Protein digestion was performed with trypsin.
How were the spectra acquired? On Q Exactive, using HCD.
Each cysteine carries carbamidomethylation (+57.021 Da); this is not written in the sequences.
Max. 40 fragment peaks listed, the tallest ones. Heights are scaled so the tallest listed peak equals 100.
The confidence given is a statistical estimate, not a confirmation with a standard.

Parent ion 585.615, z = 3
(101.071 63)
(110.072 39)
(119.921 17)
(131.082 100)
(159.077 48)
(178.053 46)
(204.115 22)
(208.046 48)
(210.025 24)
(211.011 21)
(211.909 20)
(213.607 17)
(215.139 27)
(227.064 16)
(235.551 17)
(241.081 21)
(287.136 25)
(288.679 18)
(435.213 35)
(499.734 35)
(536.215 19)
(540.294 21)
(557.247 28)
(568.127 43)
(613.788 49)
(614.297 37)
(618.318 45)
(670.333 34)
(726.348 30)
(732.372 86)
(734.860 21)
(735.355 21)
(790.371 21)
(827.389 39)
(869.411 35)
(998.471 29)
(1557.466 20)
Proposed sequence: SAQEILDEHNGTTSPR
Est. probability: 99%
PTMs: none
Calculated monoisotopic mass: 1753.8231 Da
Explained intensity: 59%
Cleavages seen: 9 of 15
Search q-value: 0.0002
Interpreted peaks: 101.071: imm Q; 110.072: imm H; 131.082: a2; 159.077: b2; 287.136: b3; 435.213: y8 2+; 499.734: y9 2+; 557.247: y10 2+; 613.788: y11 2+; 618.318: y6; 670.333: y12 2+; 726.348: y13-NH3 2+; 732.372: y7; 734.860: y13 2+; 790.371: y14-NH3 2+; 869.411: y8; 998.471: y9